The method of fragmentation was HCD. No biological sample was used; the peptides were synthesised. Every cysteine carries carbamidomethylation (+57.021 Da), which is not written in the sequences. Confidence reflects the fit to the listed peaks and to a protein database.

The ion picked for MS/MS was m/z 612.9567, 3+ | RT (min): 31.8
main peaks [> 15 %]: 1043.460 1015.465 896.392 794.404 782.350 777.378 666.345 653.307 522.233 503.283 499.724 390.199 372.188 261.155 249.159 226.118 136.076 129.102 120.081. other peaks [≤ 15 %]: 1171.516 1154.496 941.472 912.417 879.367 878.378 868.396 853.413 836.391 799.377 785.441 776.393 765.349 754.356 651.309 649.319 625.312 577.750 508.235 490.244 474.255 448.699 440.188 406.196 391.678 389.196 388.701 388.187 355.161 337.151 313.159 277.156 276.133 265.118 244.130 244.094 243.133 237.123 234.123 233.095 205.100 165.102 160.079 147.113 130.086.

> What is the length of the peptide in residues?
Residue count: 14.

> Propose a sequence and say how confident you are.
MTRTYENFQYLENK
Probability: 0.99
Other possibilities: none

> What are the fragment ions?
147.113 y1, 261.155 y2, 390.199 y3, 503.283 y4, 666.345 y5, 794.404 y6, 941.472 y7, 853.413 y13++, 233.095 b2, 389.196 b3, 490.244 b4, 653.307 b5, 782.350 b6, 391.678 b6++, 896.392 b7, 448.699 b7++, 1043.460 b8, 522.233 b8++, 1171.516 b9, 129.102 y1-H2O, 130.086 y1-NH3, 244.130 y2-NH3, 372.188 y3-H2O, 649.319 y5-NH3, 776.393 y6-H2O, 777.378 y6-NH3, 388.701 y6-H2O++, 878.378 b7-H2O, 879.367 b7-NH3, 440.188 b7-NH3++, 1154.496 b9-NH3, 577.750 b9-NH3++, 205.100 a2, 625.312 a5, 754.356 a6, 868.396 a7, 1015.465 a8, 237.123 internal TY-CO, 243.133 internal LE, 244.094 internal EN, 249.159 internal YL-CO, 265.118 internal TY, 276.133 internal FQ, 277.156 internal YL, 388.187 internal YLE-H2O, 406.196 internal YLE, 120.081 imm F, 136.076 imm Y

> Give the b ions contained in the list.
b2, b3, b4, b5, b6, b7, b8 and b9.

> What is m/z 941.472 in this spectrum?
m/z 941.472 represents y7, namely the last 7 residues (FQYLENK), charge 1+.

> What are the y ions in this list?
y1, y2, y3, y4, y5, y6, y7 and y13.